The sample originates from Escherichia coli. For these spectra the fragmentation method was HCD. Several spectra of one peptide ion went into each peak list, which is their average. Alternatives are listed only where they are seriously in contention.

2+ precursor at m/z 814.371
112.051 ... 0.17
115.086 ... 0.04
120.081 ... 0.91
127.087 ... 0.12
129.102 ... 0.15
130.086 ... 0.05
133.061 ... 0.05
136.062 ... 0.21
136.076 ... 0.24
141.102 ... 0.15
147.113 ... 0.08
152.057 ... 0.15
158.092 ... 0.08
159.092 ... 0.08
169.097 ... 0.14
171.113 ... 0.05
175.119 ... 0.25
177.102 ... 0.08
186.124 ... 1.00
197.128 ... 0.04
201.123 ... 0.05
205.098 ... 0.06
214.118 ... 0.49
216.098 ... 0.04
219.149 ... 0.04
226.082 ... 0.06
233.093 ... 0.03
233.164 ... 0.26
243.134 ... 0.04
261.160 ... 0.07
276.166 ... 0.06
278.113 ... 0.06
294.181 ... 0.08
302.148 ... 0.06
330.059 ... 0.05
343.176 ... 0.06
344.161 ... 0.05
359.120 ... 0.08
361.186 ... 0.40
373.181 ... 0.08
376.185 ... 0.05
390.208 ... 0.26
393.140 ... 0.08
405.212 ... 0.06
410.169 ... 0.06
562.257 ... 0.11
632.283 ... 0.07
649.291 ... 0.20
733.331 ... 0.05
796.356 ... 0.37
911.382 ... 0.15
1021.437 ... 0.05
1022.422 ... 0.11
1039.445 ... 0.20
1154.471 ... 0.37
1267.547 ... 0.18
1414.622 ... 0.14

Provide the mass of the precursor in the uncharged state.
1626.727 Da, where the mass equals 2 times (m/z − 1.00728).

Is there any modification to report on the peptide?
No, there is none to report.

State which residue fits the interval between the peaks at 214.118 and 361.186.
Difference 147.068, in line with phenylalanine (F) (residue mass 147.068).

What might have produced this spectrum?
1. NVFIDQDFSGDNTR - 99%

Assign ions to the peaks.
y1 = 175.119 | y2 = 276.166 | y3 = 390.208 | y5 = 562.257 | y6 = 649.291 | y7 = 796.356 | y8 = 911.382 | y9 = 1039.445 | y10 = 1154.471 | y11 = 1267.547 | y12 = 1414.622 | b2 = 214.118 | b3 = 361.186 | y1-NH3 = 158.092 | y3-NH3 = 373.181 | y9-H2O = 1021.437 | y9-NH3 = 1022.422 | b3-H2O = 343.176 | b3-NH3 = 344.161 | a2 = 186.124 | internal NT = 216.098 | internal FI-CO = 233.164 | internal FI = 261.160 | internal DQD = 359.120 | internal FID = 376.185 | imm. F = 120.081

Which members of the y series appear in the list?
y1, y2, y3, y5, y6, y7, y8, y9, y10, y11 and y12.

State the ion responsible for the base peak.
The annotation at m/z 186.124 is a2, which stands for the first 2 residues (NV), charge 1+, minus CO.

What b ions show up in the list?
b2 and b3.

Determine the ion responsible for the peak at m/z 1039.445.
The annotation at m/z 1039.445 is y9, which stands for the last 9 residues (QDFSGDNTR), charge 1+.